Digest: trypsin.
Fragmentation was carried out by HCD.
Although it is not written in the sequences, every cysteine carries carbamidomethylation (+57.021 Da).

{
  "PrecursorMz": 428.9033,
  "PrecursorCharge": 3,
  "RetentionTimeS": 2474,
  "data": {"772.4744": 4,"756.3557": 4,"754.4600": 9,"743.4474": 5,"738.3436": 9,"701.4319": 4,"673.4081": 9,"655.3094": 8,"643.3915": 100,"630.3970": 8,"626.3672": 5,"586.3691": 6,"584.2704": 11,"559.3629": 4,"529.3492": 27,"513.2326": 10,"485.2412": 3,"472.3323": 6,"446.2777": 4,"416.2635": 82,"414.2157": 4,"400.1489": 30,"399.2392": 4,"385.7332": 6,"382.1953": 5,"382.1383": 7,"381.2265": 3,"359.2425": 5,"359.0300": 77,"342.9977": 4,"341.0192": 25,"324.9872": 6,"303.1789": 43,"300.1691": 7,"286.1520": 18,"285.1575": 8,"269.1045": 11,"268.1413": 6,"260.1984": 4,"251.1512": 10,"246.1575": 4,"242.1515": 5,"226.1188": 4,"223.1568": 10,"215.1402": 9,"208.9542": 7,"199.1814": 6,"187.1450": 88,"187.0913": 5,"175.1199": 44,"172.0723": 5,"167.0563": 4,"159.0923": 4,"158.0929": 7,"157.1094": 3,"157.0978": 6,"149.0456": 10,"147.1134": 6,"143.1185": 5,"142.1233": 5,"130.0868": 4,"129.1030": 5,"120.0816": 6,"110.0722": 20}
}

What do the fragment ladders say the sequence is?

Precursor m/z 428.9033, charge 3+, neutral mass 1283.688 Da.

In the y series, reading runs from the C-terminus and begins at water plus a proton (19.018):
y1 175.1199: +156.1021 = R
y2 303.1789: +128.0590 = Q
y3 416.2635: +113.0846 = L/I
y4 529.3492: +113.0857 = L/I
y5 630.3970: +101.0478 = T
y6 701.4319: +71.0349 = A
y7 772.4744: +71.0425 = A
Last y ion to MH+: 512.22 = a gap, left open

Reading the b ions from the N-terminus, with a proton (1.007) as the start:
b? 400.1489: +399.1416 = a gap, left open
b? 513.2326: +113.0837 = L/I
b? 584.2704: +71.0378 = A
b? 655.3094: +71.0390 = A
b? 756.3557: +101.0463 = T

Result: [gap 399.1416]LAATLLQR, incomplete where a mass is shown. I and L are not distinguished.

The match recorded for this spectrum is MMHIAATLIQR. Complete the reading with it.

MMH weighs 399.140, for the gap of 399.1416.
Total: 1283.684 Da calculated, 1283.688 Da from the precursor.

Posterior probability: 99%
Peak labels: 175.1199 -> y1; 303.1789 -> y2; 416.2635 -> y3; 529.3492 -> y4; 630.3970 -> y5; 701.4319 -> y6; 772.4744 -> y7; 400.1489 -> b3; 513.2326 -> b4; 584.2704 -> b5; 655.3094 -> b6; 756.3557 -> b7; 157.1094 -> y1-H2O; 158.0929 -> y1-NH3; 286.1520 -> y2-NH3; 399.2392 -> y3-NH3; 754.4600 -> y7-H2O; 382.1383 -> b3-H2O; 738.3436 -> b7-H2O; 485.2412 -> a4; 382.1953 -> internal-MHI; 110.0722 -> immonium H